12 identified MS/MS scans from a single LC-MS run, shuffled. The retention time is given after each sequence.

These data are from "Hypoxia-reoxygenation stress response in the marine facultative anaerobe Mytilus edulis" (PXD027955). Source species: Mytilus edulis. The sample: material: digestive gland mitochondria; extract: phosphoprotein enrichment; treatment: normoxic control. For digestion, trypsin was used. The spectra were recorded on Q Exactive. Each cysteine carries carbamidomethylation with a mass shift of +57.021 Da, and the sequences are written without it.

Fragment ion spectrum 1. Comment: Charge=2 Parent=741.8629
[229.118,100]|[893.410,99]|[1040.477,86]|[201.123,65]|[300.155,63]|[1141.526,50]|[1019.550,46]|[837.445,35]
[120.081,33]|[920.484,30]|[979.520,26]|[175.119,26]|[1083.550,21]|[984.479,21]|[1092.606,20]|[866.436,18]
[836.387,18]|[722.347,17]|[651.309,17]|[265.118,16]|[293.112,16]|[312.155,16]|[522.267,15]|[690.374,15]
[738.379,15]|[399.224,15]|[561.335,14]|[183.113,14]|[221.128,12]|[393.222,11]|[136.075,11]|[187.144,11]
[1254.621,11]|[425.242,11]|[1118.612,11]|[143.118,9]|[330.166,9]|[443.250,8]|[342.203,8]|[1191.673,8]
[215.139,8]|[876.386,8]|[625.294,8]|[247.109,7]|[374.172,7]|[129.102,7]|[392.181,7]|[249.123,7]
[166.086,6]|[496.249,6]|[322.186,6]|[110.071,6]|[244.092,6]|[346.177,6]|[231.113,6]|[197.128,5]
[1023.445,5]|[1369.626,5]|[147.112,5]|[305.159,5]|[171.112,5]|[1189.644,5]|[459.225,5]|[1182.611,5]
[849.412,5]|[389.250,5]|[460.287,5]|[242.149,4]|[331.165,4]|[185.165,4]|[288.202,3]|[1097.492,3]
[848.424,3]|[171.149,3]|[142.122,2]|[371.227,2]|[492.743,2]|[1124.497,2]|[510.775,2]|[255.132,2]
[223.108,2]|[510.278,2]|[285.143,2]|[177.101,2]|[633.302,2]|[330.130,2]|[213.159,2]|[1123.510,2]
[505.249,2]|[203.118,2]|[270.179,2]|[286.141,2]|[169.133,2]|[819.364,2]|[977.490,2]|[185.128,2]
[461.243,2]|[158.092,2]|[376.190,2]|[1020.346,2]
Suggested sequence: LDLTFGNAEEAFR
Assignment confidence: 0.99
Peak assignments: 120.081 immonium F, 158.092 y1-NH3, 175.119 y1, 187.144 int(LT-CO), 197.128 int(LT-H2O), 201.123 a2, 215.139 int(LT), 221.128 int(TF-CO), 229.118 b2, 231.113 int(TF-H2O), 249.123 int(TF), 305.159 y2-NH3, 312.155 int(DLT-H2O), 322.186 y2, 330.130 int(AEE), 330.166 int(DLT), 342.203 b3, 393.222 y3, 425.242 b4-H2O, 443.250 b4, 522.267 y4, 633.302 y5-H2O, 651.309 y5, 722.347 y6, 819.364 y7-NH3, 836.387 y7, 876.386 y8-NH3, 893.410 y8, 1023.445 y9-NH3, 1040.477 y9, 1123.510 y10-H2O, 1124.497 y10-NH3, 1141.526 y10, 1254.621 y11, 1369.626 y12
Apparently also in the isolation window: EYVLLQLEASYR, charge 2, m/z 742.40; its peaks: 293.112 b2, 392.181 b3, 496.249 y4, 625.294 y5, 738.379 y6, 866.436 y7, 979.520 y8, 1092.606 y9, 1191.673 y10
Retention time: 117.1 min

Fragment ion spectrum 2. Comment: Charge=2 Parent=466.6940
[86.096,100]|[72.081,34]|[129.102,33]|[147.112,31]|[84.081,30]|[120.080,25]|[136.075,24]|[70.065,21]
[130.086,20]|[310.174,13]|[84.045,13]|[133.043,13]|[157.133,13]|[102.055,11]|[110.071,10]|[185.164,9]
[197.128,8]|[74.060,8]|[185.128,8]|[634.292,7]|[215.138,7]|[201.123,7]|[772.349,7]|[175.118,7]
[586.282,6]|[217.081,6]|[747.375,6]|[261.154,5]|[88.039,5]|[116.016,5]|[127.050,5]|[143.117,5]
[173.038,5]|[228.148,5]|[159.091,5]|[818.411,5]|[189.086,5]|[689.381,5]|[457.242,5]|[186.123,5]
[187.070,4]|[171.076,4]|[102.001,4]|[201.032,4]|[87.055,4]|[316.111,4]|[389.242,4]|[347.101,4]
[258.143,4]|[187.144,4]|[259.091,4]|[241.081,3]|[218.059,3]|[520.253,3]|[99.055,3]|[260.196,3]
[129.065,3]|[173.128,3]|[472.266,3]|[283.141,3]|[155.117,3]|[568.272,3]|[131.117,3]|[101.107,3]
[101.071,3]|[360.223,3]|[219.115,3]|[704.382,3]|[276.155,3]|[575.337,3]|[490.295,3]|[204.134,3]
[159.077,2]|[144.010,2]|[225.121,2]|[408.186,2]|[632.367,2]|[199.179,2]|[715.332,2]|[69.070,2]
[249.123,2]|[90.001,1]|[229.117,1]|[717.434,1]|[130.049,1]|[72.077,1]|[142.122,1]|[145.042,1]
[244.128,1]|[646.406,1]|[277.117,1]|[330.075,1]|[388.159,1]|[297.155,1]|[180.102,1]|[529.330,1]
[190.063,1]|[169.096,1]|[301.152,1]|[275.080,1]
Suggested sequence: CGEEFYK
Assignment confidence: 0.99
Peak assignments: 84.045 immonium E-H2O, 84.081 immonium K-NH3, 101.107 immonium K, 102.055 immonium E, 120.080 immonium F, 129.102 y1-H2O, 130.086 y1-NH3, 133.043 a1, 136.075 immonium Y, 147.112 y1, 190.063 a2, 218.059 b2, 310.174 y2, 316.111 int(GEE), 347.101 b3, 457.242 y3, 568.272 y4-H2O, 586.282 y4, 715.332 y5, 772.349 y6
Retention time: 44.8 min

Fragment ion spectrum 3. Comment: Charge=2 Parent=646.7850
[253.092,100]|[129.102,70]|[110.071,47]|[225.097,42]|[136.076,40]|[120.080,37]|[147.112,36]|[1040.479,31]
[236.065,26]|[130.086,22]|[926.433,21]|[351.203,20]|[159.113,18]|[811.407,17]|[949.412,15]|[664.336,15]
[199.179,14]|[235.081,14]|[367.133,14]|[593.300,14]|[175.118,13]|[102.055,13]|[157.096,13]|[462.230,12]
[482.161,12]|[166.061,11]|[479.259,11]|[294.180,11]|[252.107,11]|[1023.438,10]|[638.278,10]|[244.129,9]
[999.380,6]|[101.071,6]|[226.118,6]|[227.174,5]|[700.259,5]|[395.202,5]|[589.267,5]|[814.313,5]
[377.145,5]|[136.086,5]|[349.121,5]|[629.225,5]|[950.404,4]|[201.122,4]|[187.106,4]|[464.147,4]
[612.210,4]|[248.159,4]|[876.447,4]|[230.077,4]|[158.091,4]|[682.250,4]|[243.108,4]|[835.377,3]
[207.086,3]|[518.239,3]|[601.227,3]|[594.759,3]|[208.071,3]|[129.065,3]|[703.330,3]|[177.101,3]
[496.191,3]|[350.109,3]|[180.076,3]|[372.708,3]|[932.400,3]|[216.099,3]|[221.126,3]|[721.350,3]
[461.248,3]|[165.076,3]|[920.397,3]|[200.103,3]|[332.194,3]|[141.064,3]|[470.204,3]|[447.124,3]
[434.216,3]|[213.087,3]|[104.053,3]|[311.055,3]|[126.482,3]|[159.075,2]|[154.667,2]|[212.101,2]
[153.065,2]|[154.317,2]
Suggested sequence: DHNDFANQGFK
Assignment confidence: 0.99
Peak assignments: 101.071 immonium Q, 110.071 immonium H, 120.080 immonium F, 129.102 y1-H2O, 130.086 y1-NH3, 147.112 y1, 225.097 a2, 230.077 int(ND), 235.081 b2-H2O, 243.108 int(NQ), 252.107 int(HN), 253.092 b2, 294.180 y2, 349.121 b3-H2O, 350.109 b3-NH3, 351.203 y3, 367.133 b3, 377.145 int(NDF), 461.248 y4-H2O, 462.230 y4-NH3, 464.147 b4-H2O, 479.259 y4, 482.161 b4, 589.267 y10++, 593.300 y5, 612.210 b5-NH3, 629.225 b5, 638.278 precursor-NH3++, 664.336 y6, 682.250 b6-H2O, 700.259 b6, 811.407 y7, 814.313 b7, 926.433 y8, 999.380 b9, 1023.438 y9-NH3, 1040.479 y9
Retention time: 46.9 min

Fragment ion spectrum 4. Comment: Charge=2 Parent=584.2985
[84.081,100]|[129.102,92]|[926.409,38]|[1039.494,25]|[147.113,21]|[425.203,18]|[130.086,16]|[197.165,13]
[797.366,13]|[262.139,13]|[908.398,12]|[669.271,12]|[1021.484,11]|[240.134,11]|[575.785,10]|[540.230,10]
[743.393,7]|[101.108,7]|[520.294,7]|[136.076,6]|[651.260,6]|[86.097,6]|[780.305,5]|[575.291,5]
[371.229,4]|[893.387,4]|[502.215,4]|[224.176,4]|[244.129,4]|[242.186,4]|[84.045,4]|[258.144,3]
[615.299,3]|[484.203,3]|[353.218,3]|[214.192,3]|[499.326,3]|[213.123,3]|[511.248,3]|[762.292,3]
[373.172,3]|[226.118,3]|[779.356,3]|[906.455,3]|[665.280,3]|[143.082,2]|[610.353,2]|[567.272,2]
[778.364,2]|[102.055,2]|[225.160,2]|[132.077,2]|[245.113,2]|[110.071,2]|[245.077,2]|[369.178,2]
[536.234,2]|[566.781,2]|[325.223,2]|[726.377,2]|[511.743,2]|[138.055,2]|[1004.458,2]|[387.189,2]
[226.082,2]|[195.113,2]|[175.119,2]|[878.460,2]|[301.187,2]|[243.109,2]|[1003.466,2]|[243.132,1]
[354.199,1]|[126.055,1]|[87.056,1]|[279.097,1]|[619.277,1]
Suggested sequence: KIEKEDYDK
Assignment confidence: 0.99
Peak assignments: 84.045 immonium E-H2O, 84.081 immonium K-NH3, 86.097 immonium L/I, 101.108 a1, 102.055 immonium E, 129.102 y1-H2O, 130.086 y1-NH3, 136.076 immonium Y, 147.113 y1, 214.192 a2, 224.176 b2-H2O, 225.160 b2-NH3, 240.134 int(EK-H2O), 242.186 b2, 243.132 int(IE), 244.129 y2-H2O, 245.077 int(ED), 245.113 y2-NH3, 258.144 int(EK), 262.139 y2, 279.097 int(DY), 353.218 b3-H2O, 354.199 b3-NH3, 369.178 int(EKE-H2O), 371.229 b3, 373.172 int(KED), 387.189 int(EKE), 425.203 y3, 499.326 b4, 502.215 int(EKED), 511.248 b8++, 536.234 int(KEDY), 540.230 y4, 575.291 precursor-H2O++, 575.785 precursor-NH3++, 610.353 b5-H2O, 651.260 y5-H2O, 669.271 y5, 743.393 b6, 779.356 y6-H2O, 797.366 y6, 878.460 a7, 906.455 b7, 908.398 y7-H2O, 926.409 y7, 1003.466 b8-H2O, 1004.458 b8-NH3, 1021.484 b8, 1039.494 y8
Retention time: 11.9 min

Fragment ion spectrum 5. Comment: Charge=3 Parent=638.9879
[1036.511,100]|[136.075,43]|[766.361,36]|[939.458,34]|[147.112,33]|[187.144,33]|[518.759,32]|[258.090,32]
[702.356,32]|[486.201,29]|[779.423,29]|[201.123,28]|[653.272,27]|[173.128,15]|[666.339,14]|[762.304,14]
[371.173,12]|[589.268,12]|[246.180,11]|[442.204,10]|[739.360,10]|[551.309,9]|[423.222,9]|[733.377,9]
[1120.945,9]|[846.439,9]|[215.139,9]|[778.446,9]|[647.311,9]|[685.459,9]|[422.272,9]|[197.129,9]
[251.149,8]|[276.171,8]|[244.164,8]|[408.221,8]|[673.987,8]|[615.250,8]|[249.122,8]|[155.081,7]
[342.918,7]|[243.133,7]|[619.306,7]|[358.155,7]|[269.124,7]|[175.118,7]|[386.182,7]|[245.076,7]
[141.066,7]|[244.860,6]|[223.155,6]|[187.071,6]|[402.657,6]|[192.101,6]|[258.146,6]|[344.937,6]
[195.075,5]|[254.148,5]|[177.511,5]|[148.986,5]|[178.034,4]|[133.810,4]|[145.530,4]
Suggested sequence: GPGM(+15.99)FFILPCLDEFKK
Assignment confidence: 0.99
Peak assignments: 147.112 y1, 155.081 b2, 371.173 int(LPC), 422.272 y3, 442.204 b5-CH4SO, 486.201 int(PCLD), 518.759 y8++, 551.309 y4, 653.272 b6, 666.339 y5, 702.356 b7-CH4SO, 762.304 int(PCLDEF), 766.361 b7, 779.423 y6, 939.458 y7, 1036.511 y8
Retention time: 127.3 min

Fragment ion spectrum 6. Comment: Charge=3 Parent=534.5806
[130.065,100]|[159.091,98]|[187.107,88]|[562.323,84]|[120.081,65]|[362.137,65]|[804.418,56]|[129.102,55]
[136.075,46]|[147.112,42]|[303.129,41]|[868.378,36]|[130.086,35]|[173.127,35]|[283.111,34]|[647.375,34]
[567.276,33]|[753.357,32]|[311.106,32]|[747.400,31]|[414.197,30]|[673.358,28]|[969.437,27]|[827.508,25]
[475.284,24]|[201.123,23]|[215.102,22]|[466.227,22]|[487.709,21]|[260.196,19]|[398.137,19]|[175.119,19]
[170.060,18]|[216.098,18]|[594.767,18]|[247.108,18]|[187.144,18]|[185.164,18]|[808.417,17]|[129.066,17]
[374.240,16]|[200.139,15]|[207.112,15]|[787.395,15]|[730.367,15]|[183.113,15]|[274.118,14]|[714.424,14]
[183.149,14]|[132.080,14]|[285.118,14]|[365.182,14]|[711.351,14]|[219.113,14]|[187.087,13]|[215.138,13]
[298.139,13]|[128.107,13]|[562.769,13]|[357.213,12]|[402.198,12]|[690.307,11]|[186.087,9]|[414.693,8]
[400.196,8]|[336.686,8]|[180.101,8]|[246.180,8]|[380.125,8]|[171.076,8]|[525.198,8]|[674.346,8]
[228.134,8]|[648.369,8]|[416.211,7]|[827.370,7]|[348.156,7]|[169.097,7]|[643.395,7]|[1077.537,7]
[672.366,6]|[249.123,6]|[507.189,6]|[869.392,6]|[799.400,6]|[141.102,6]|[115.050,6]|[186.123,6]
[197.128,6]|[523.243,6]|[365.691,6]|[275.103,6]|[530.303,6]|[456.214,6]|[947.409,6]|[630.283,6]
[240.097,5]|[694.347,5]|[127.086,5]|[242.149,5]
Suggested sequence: DVM(+15.99)YSWGGQSTNIK
Assignment confidence: 0.99
Peak assignments: 129.102 y1-H2O, 130.086 y1-NH3, 136.075 immonium Y, 147.112 y1, 159.091 immonium W, 187.107 a2, 215.102 b2, 260.196 y2, 285.118 int(STN-H2O), 298.139 b3-CH4SO, 303.129 int(STN), 336.686 y6-H2O++, 357.213 y3-NH3, 362.137 b3, 365.691 y7-NH3++, 374.240 y3, 380.125 int(M(+15.99)YS-H2O), 398.137 int(M(+15.99)YS), 416.211 int(STNI), 475.284 y4, 507.189 b4-H2O, 525.198 b4, 562.323 y5, 672.366 y6-H2O, 673.358 y6-NH3, 730.367 y7-NH3, 747.400 y7, 787.395 y8-NH3, 804.418 y8, 1077.537 y10
Retention time: 78.4 min

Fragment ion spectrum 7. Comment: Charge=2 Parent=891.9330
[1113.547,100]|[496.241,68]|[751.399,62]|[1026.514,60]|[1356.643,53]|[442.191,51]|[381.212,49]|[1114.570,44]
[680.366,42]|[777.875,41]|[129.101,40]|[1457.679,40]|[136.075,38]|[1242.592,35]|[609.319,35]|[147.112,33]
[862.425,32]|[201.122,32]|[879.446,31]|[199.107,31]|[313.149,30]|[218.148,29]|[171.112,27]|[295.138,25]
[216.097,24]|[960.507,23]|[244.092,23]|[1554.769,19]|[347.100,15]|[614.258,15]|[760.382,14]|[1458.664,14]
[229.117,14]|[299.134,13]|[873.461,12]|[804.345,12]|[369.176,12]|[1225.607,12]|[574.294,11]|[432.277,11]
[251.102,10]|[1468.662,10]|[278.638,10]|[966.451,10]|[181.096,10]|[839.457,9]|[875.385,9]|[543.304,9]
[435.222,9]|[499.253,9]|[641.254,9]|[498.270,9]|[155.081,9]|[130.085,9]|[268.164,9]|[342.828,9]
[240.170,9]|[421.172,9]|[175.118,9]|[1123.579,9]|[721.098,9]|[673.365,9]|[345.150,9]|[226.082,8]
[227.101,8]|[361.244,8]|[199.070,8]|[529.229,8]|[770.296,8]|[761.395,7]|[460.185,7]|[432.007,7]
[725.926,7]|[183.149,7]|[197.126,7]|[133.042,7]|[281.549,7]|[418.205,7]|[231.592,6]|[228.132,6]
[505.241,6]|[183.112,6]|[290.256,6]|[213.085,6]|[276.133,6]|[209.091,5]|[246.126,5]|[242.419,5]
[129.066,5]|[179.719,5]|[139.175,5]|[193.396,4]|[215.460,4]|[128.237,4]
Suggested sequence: VEPTNESFQAAIDYAK
Assignment confidence: 0.99
Peak assignments: 129.101 y1-H2O, 130.085 y1-NH3, 136.075 immonium Y, 147.112 y1, 171.112 int(PT-CO), 181.096 int(PT-H2O), 199.107 int(PT), 201.122 a2, 209.091 int(EP-H2O), 216.097 int(TN), 218.148 y2, 226.082 int(NE-H2O), 227.101 int(EP), 229.117 b2, 244.092 int(NE), 276.133 int(FQ), 295.138 int(PTN-H2O), 313.149 int(PTN), 381.212 y3, 418.205 int(FQAA), 442.191 int(EPTN), 496.241 y4, 505.241 y9-NH3++, 609.319 y5, 680.366 y6, 751.399 y7, 777.875 y14++, 862.425 y8-NH3, 879.446 y8, 1026.514 y9, 1113.547 y10, 1242.592 y11, 1356.643 y12, 1457.679 y13, 1554.769 y14
Retention time: 89.4 min

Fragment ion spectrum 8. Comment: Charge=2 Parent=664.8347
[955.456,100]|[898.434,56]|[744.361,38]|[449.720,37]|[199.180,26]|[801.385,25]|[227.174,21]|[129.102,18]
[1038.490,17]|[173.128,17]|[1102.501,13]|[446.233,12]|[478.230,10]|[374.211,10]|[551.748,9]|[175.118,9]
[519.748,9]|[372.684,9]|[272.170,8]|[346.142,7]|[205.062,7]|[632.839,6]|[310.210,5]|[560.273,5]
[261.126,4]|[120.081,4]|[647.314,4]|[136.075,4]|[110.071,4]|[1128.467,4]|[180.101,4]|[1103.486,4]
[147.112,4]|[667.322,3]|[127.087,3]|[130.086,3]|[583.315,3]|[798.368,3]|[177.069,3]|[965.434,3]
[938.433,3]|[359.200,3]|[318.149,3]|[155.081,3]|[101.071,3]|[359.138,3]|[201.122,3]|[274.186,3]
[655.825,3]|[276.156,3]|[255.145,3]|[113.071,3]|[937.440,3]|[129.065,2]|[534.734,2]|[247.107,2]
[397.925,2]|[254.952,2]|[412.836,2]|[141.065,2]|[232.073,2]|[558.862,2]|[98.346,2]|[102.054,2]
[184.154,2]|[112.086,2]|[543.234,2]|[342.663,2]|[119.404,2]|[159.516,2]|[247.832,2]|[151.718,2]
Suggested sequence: LLM(+15.99)GPGPSNSSPR
Assignment confidence: 0.99
Peak assignments: 112.086 immonium R-NH3, 127.087 int(GP-CO), 155.081 int(GP), 175.118 y1, 177.069 int(M(+15.99)G-CO), 199.180 a2, 205.062 int(M(+15.99)G), 227.174 b2, 255.145 y2-NH3, 261.126 int(LM(+15.99)), 272.170 y2, 310.210 b3-CH4SO, 318.149 int(LM(+15.99)G), 359.138 int(M(+15.99)GPG), 359.200 y3, 372.684 y7++, 374.211 b3, 446.233 y4, 449.720 y9++, 478.230 y10++, 519.748 y11-CH4SO++, 543.234 y11-NH3++, 551.748 y11++, 560.273 y5, 647.314 y6, 655.825 precursor-H2O++, 744.361 y7, 801.385 y8, 898.434 y9, 937.440 y10-H2O, 938.433 y10-NH3, 955.456 y10, 1038.490 y11-CH4SO, 1102.501 y11
Retention time: 37.9 min

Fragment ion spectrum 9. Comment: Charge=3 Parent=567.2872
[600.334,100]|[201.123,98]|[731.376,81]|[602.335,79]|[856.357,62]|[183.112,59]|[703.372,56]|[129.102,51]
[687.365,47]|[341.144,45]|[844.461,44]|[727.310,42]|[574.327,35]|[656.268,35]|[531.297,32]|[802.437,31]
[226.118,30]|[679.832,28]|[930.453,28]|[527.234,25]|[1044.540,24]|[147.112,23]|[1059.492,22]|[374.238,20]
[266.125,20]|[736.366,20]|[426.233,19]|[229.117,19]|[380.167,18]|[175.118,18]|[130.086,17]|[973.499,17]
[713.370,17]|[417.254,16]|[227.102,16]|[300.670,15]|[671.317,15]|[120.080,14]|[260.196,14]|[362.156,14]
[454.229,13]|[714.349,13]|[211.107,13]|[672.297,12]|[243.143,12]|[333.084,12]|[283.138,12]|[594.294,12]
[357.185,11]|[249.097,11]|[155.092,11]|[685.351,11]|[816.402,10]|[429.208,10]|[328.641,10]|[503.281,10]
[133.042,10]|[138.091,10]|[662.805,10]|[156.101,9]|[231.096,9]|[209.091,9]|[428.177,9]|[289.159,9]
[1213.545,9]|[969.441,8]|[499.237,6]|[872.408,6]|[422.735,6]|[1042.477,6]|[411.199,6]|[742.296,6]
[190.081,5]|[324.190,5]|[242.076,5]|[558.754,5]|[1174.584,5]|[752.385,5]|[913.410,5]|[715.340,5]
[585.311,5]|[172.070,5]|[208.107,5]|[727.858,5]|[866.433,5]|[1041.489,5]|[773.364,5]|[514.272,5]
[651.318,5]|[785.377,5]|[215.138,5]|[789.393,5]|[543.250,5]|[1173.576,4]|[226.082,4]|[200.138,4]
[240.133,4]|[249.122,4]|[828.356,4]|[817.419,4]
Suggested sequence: EVLGNKENESPENIK
Assignment confidence: 0.99
Peak assignments: 129.102 y1-H2O, 130.086 y1-NH3, 147.112 y1, 201.123 a2, 211.107 b2-H2O, 229.117 b2, 260.196 y2, 300.670 y5++, 324.190 b3-H2O, 341.144 int(PEN), 374.238 y3, 428.177 int(NESP), 429.208 int(GNKE), 454.229 int(PENI), 503.281 y4, 594.294 y10++, 600.334 y5, 651.318 y11++, 671.317 y12-NH3++, 679.832 y12++, 687.365 y6, 727.858 y13-NH3++, 736.366 y13++, 752.385 b7-H2O, 816.402 y7, 866.433 b8-H2O, 930.453 y8, 1041.489 y9-H2O, 1059.492 y9
Apparently also in the isolation window: HQNFEAELEANKNR, charge 3, m/z 567.28; its peaks: 175.118 y1, 266.125 b2, 289.159 y2, 380.167 b3, 417.254 y3, 527.234 b4, 531.297 y4, 602.335 y5, 727.310 b6, 731.376 y6, 844.461 y7, 856.357 b7, 969.441 b8, 973.499 y8, 1044.540 y9, 1173.576 y10
Retention time: 41.8 min

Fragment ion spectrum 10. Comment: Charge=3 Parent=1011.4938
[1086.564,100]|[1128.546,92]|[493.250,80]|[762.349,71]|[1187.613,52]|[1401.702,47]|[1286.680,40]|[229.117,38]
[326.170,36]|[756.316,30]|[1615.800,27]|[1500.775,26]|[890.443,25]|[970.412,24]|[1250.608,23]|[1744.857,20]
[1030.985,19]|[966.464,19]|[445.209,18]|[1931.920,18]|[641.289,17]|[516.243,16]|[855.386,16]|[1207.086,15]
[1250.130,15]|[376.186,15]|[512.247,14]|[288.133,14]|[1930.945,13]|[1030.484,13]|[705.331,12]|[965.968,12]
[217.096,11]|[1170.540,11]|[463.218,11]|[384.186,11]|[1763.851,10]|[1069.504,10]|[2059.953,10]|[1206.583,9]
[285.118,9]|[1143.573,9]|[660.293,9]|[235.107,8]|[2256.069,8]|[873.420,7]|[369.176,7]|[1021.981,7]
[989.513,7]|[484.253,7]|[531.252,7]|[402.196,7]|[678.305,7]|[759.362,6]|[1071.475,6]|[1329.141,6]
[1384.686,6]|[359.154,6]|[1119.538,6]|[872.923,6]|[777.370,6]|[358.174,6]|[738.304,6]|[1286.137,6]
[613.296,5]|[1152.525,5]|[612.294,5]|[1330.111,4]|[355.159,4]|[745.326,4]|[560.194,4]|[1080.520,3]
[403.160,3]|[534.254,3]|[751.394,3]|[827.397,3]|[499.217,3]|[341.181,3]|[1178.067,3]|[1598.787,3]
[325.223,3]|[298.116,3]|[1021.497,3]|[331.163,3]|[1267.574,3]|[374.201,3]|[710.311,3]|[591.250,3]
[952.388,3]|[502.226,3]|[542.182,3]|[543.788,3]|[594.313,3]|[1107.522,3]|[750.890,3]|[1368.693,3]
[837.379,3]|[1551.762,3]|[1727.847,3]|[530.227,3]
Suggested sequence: DIFSASGVPVEWEDVDVTPVKGPDGNFR
Assignment confidence: 0.99
Peak assignments: 217.096 int(FS-H2O), 229.117 b2, 235.107 int(FS), 325.223 int(PVK), 326.170 int(PVE), 341.181 int(SGVP), 358.174 b3-H2O, 376.186 b3, 445.209 b4-H2O, 463.218 b4, 493.250 y4, 512.247 int(PVEW), 516.243 b5-H2O, 534.254 b5, 543.788 y10++, 560.194 int(EWED), 591.250 y5-NH3, 594.313 y11++, 641.289 int(PVEWE), 660.293 b7-H2O, 678.305 b7, 705.331 y6, 745.326 y7-NH3, 750.890 y14++, 751.394 y14++ 13C, 756.316 int(PVEWED), 759.362 b8-H2O, 762.349 y7, 777.370 b8, 872.923 y16++, 873.420 y8-NH3, 890.443 y8, 965.968 y17++, 966.464 y17++ 13C, 989.513 y9, 1021.981 y18-NH3++, 1030.484 y18++, 1030.985 y18++ 13C, 1086.564 y10, 1119.538 y20-H2O++, 1128.546 y20++, 1178.067 y21++, 1187.613 y11, 1206.583 y22++, 1207.086 y22++ 13C, 1286.680 y12, 1329.141 y25++, 1384.686 y13-NH3, 1401.702 y13, 1500.775 y14, 1598.787 y15-NH3, 1615.800 y15, 1744.857 y16, 1930.945 y17, 2059.953 y18, 2256.069 y20
Retention time: 140.8 min

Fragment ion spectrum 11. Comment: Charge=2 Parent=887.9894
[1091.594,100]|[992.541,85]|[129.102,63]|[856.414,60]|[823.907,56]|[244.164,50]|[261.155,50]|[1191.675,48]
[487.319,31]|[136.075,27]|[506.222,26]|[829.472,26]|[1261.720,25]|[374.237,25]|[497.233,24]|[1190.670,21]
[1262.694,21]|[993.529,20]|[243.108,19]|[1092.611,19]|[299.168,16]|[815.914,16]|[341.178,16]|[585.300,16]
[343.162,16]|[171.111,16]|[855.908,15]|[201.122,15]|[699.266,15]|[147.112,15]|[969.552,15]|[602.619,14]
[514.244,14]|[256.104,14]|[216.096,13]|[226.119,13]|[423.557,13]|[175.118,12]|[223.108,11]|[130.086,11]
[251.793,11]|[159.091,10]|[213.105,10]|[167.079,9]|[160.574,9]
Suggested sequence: LGTNQAVVYNEVLLNK
Assignment confidence: 0.99
Peak assignments: 129.102 y1-H2O, 130.086 y1-NH3, 136.075 immonium Y, 147.112 y1, 171.111 b2, 216.096 int(TN), 243.108 int(NQ), 244.164 a3, 261.155 y2, 299.168 int(QAV), 374.237 y3, 487.319 y4, 497.233 b5-NH3, 506.222 int(VYNE), 585.300 b6, 829.472 y7, 992.541 y8, 1091.594 y9, 1190.670 y10, 1261.720 y11
Retention time: 86.8 min

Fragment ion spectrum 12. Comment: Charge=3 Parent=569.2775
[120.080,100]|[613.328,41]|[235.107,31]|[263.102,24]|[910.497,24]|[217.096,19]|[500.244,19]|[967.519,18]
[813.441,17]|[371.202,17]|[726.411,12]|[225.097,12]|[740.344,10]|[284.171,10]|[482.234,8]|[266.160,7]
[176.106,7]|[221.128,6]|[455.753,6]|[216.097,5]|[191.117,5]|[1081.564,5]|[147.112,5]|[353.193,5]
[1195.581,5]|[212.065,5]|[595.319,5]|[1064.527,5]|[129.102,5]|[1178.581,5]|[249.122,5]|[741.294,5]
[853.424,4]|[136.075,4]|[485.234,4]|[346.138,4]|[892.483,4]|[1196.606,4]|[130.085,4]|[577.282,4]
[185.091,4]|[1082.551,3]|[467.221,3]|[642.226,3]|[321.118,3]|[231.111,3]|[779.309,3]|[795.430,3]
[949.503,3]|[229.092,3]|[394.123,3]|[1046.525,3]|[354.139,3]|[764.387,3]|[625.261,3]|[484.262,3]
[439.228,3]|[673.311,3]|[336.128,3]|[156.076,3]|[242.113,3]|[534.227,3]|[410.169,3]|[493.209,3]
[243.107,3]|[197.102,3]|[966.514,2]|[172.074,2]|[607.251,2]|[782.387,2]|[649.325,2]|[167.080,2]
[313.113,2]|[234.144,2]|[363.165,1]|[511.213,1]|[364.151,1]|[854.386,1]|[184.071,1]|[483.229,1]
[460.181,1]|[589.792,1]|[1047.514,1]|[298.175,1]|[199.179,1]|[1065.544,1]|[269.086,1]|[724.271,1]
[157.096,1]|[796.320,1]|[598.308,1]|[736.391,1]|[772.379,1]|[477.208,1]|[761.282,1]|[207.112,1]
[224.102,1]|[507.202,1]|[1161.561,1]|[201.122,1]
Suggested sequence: FDFTNNGPSILESHK
Assignment confidence: 0.99
Peak assignments: 120.080 immonium F, 129.102 y1-H2O, 130.085 y1-NH3, 147.112 y1, 157.096 int(PS-CO), 167.080 int(PS-H2O), 185.091 int(PS), 197.102 int(SH-CO), 201.122 int(SI), 216.097 int(TN), 221.128 int(FT-CO), 225.097 int(SH), 229.092 int(NN), 231.111 int(FT-H2O), 235.107 a2, 242.113 y4-NH3++, 249.122 int(FT), 263.102 b2, 266.160 y2-H2O, 284.171 y2, 298.175 int(PSI), 336.128 int(ESH-H2O), 346.138 int(DFT-H2O), 353.193 y3-H2O, 354.139 int(ESH), 363.165 int(FTN), 364.151 int(DFT), 371.202 y3, 410.169 b3, 455.753 y8++, 467.221 int(LESH), 477.208 int(FTNN), 482.234 y4-H2O, 484.262 y9++, 493.209 b4-H2O, 500.244 y4, 511.213 b4, 589.792 y11-NH3++, 595.319 y5-H2O, 598.308 y11++, 607.251 b5-H2O, 613.328 y5, 625.261 b5, 726.411 y6, 795.430 y7-H2O, 796.320 b7, 813.441 y7, 892.483 y8-H2O, 910.497 y8, 949.503 y9-H2O, 967.519 y9, 1064.527 y10-NH3, 1081.564 y10, 1178.581 y11-NH3
Apparently also in the isolation window: DNGM(+15.99)HAVIIYDDLSK, charge 3, m/z 569.61; its peaks: 234.144 y2, 577.282 y5, 642.226 b6, 740.344 y6, 741.294 b7, 853.424 y7, 966.514 y8
Retention time: 89.9 min